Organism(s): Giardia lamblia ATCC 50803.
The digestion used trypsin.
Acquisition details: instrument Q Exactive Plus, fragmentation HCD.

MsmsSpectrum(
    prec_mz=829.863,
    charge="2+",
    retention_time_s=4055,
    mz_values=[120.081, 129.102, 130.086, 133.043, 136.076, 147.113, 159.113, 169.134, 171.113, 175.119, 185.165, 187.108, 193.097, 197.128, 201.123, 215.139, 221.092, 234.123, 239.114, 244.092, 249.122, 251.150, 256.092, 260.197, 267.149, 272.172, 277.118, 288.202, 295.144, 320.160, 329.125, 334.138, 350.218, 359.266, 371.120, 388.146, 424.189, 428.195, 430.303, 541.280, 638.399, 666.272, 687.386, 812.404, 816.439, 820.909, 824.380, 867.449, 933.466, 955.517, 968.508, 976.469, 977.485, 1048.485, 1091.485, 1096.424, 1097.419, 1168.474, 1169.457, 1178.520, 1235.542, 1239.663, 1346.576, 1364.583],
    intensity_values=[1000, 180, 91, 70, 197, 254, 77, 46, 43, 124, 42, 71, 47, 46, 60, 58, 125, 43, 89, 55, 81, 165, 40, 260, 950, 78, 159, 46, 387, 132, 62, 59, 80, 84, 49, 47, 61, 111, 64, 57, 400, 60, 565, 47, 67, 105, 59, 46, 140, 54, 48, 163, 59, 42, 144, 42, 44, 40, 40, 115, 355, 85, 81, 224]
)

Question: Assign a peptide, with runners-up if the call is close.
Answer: FFEGSDC[Carbamidomethyl]EPC[Carbamidomethyl]AVLK - 99%

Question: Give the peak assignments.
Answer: [(120.08, "immonium F"), (129.10, "y1-H2O"), (130.09, "y1-NH3"), (133.04, "immonium C(cam)"), (147.11, "y1"), (171.11, "int. AV"), (249.12, "int. FE-CO"), (260.20, "y2"), (267.15, "a2"), (277.12, "int. FE"), (295.14, "b2"), (334.14, "int. FEG"), (359.27, "y3"), (424.19, "b3"), (428.20, "int. PC[Carbamidomethyl]AV"), (430.30, "y4"), (541.28, "int. PC[Carbamidomethyl]AVL"), (687.39, "y6"), (1091.49, "y9"), (1178.52, "y10"), (1235.54, "y11"), (1346.58, "y12-H2O"), (1364.58, "y12")]

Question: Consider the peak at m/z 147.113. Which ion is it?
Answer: m/z 147.113 = y1; the last residue (K), charge 1+.